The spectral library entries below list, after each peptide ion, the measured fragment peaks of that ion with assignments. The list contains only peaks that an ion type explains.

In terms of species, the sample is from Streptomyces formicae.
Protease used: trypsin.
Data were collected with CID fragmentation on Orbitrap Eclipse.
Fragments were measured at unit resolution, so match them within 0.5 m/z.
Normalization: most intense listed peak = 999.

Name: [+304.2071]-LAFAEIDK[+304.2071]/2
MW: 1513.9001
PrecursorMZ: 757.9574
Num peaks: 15
418.3 432 b1
451.3 999 y1
489.3 319 b2
566.3 503 y2
636.4 613 b3
679.5 373 y3
707.4 328 b4
808.4 351 y4
836.5 562 b5
879.5 525 y5
949.5 389 b6
1026.6 539 y6
1064.6 906 b7
1097.7 813 y7
1098.6 130 y7 13C
Conf.: firm

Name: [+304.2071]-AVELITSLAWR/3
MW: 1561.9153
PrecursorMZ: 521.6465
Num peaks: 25
175.1 46 y1
361.2 420 y2
362.2 82 y2 13C
367.2 224 y6(2+)
415.8 729 b5(2+)
423.7 96 y7(2+)
432.2 720 y3
433.2 77 y3 13C
457.3 103 b2-H2O or b6-H2O(2+)
466.3 543 b6(2+)
500.8 708 b7-H2O(2+)
509.8 685 b7(2+)
557.3 999 b8-H2O(2+)
566.4 300 b8(2+)
601.9 768 b9(2+)
604.3 151 b3
632.4 374 y5
633.4 88 y5 13C
694.9 43 b10(2+)
717.5 360 b4
718.5 80 b4 13C
733.5 551 y6
734.4 115 y6 13C
830.7 63 b5
846.5 37 y7
Conf.: firm

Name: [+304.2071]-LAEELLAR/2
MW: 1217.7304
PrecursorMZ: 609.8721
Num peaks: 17
229.1 105 y2-NH3
390.2 198 a1
418.3 594 b1
472.3 803 y4
473.3 115 y4 13C
600.8 565 precursor-H2O(2+)
601.4 765 y5
618.4 407 b3
730.3 181 y6
747.4 999 b4
748.5 92 b4 13C
801.5 773 y7
802.3 111 y7 13C
860.5 817 b5
973.6 471 b6
1044.6 649 b7
1045.5 177 b7 13C
Conf.: firm

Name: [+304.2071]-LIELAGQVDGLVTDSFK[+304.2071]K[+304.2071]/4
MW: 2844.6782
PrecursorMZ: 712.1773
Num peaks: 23
451.4 658 y1
452.4 90 y1 13C
531.4 51 b2
559.4 310 y4(2+)
606.4 73 y11(3+)
616.8 627 y5(2+)
622.3 64 b9(2+)
651.1 840 b10(2+)
660.4 169 b3
667.4 999 y6(2+)
756.9 404 b12(2+)
773.4 222 b4
793.0 55 y9-H2O(2+)
802.0 208 y9(2+)
808.0 271 b13(2+)
844.5 190 b5
845.6 66 b5 13C
859.5 561 y10(2+)
908.4 150 b15(2+)
909.5 182 y11(2+)
973.0 139 y12(2+) or b16-H2O(2+)
1029.6 121 b7
1128.6 53 b8
Conf.: firm

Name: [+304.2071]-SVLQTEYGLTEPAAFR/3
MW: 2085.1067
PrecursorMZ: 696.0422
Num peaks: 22
322.1 147 y2
481.8 229 y9(2+) or b6(2+)
561.3 999 y5
592.3 568 b8(2+)
604.3 71 b3
648.3 504 b9(2+)
672.2 70 y6-H2O
678.3 137 y12(2+)
690.4 155 y6
732.4 147 b4
754.4 440 b11-H2O(2+)
763.9 94 b11(2+)
791.4 440 y7
792.4 290 y7 13C
904.6 66 y8
956.9 196 b15(2+)
961.5 271 y9
962.5 403 b6
963.5 225 b6 13C
1124.5 66 y10
1125.6 157 b7
1182.6 88 b8
Conf.: firm